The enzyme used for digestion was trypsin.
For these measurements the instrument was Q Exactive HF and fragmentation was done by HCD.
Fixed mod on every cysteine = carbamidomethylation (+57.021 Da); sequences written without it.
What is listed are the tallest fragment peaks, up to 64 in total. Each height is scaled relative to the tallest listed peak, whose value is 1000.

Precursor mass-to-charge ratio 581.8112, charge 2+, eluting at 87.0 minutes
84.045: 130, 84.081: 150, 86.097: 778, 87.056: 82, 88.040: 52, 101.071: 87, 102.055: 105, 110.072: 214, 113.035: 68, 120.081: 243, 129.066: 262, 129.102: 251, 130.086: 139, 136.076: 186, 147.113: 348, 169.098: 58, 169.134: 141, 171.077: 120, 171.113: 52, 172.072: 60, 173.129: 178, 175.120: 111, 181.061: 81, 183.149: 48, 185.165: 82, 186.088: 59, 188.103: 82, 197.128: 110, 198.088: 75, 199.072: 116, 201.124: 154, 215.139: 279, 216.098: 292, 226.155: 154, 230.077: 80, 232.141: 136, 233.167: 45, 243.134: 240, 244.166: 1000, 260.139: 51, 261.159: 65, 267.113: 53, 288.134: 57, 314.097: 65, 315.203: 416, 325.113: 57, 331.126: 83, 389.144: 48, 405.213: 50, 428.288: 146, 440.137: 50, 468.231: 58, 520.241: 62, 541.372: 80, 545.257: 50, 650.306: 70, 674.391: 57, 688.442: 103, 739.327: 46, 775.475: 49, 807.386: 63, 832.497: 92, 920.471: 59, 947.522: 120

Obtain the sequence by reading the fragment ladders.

The uncharged mass of the precursor at m/z 581.8112 (2+) is 1161.608 Da.

y series | from C-terminus | start H2O + H+ (19.018):
y1 147.113: +128.095 = K
y2 244.166: +97.053 = P
y3 315.203: +71.037 = A
y4 428.288: +113.085 = L/I
y5 541.372: +113.084 = L/I
y6 688.442: +147.070 = F
y7 775.475: +87.033 = S
y8 832.497: +57.022 = G
y9 947.522: +115.025 = D
From the last y ion up to MH+: 215.09 = a gap consistent with N + T, or Q + S

The b series is read from the N-terminus and starts from a proton (1.007):
b2 216.098: +215.091 = a gap consistent with N + T, or Q + S
b3 331.126: +115.028 = D

Together the steps give <gap 215.091>DGSFLLAPK, with each open stretch written as its mass. Any L could be I.

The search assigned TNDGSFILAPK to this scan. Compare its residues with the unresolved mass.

215.091 = TN (calculated 215.091)
Its calculated mass is 1161.603 Da, and the precursor gives 1161.608.

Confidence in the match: almost certain
Marked peaks:
84.081  imm K-NH3
86.097  imm L/I
87.056  imm N
88.040  imm D
120.081  imm F
129.102  y1-H2O+
130.086  y1-NH3+
147.113  y1+
169.098  internal AP
188.103  a2+
198.088  b2-H2O+
199.072  b2-NH3+
216.098  b2+
226.155  y2-H2O+
230.077  internal ND
233.167  internal FI-CO
244.166  y2+
261.159  internal FI
314.097  b3-NH3+
315.203  y3+
331.126  b3+
405.213  internal GSFI
428.288  y4+
541.372  y5+
688.442  y6+
775.475  y7+
832.497  y8+
947.522  y9+